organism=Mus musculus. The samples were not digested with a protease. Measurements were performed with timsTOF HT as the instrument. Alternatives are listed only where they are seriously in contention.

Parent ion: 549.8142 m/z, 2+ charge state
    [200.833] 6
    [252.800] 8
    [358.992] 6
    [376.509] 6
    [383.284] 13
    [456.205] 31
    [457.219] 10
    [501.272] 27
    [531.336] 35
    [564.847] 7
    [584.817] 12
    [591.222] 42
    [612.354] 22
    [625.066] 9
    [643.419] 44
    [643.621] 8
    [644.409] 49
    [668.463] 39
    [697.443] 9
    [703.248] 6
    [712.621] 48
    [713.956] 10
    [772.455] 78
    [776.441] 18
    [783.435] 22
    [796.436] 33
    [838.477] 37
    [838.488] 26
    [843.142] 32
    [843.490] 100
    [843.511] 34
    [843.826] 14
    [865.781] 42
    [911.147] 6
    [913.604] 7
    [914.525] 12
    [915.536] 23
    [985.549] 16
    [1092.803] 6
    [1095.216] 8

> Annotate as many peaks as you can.
643.42,y5
772.46,y6 +E
843.49,y7 +A
914.53,y8 +A
985.55,y9 +A
456.21,b5
838.48,b8 +LRL

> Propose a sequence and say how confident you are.
(ac)-AAAAELRLLE
Posterior probability: 0.99

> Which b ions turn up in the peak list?
b5 and b8.

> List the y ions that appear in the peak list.
y5, y6, y7, y8 and y9.